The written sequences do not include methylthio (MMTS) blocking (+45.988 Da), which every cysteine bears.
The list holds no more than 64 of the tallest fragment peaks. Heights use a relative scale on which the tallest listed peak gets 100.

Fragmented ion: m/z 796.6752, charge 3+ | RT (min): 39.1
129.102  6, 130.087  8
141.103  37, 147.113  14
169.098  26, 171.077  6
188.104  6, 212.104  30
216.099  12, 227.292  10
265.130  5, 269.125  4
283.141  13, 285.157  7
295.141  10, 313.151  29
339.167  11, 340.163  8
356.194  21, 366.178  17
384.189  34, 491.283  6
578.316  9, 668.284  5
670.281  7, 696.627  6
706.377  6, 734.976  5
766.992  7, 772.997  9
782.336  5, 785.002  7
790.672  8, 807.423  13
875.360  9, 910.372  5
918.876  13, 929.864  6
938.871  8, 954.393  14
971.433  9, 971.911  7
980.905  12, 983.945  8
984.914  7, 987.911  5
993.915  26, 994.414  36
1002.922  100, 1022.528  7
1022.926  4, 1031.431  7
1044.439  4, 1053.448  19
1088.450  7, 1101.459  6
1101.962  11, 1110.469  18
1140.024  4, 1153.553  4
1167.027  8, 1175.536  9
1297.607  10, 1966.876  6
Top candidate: APNTPASGANGDGSMSQTQSGSTVK + a potassium ion in place of a proton (+37.956 Da) (site open) - 90%
Source protein: Protease 1 (P15636)
Protein's organism: Achromobacter lyticus
Fragment ions: 1002.922 = y21^2+; 141.103 = a2; 994.414 = y21-NH3^2+; 384.189 = b4; 212.104 = internal PN; 313.151 = internal PNT; 993.915 = y21-H2O^2+; 169.098 = b2; 356.194 = a4; 1053.448 = y22^2+; 1110.469 = y23^2+; 366.178 = b4-H2O; 147.113 = y1; 954.393 = y20^2+; 283.141 = b3; 918.876 = y19^2+; 807.423 = y8; 216.099 = internal NT; 1101.962 = y23-NH3^2+; 1297.607 = y13; 295.141 = internal PNT-H2O; 772.997 = y24^3+; 875.360 = y18^2+; 578.316 = y6; 790.672 = precursor-H2O^3+; 130.087 = y1-NH3; 1101.459 = y23-H2O^2+; 188.104 = internal NT-CO; 129.102 = y1-H2O; 706.377 = y7; 491.283 = y5; 265.130 = b3-H2O; 910.372 = y19-NH3^2+; 1044.439 = y22-H2O^2+; 1153.553 = y11

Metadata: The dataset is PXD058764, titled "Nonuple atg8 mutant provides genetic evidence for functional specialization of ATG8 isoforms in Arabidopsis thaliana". Derived from Arabidopsis thaliana. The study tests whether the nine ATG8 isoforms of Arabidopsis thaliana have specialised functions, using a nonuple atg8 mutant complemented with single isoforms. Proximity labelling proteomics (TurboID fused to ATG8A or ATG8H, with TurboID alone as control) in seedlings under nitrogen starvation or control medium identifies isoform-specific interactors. Sample details: strain: Col-0; material: seedlings, 7-day-old; extract: streptavidin pull-down of biotinylated proteins, on-bead trypsin digest. Digestion: trypsin. Tandem mass spectra were obtained on Orbitrap Exploris 480 by means of HCD fragmentation.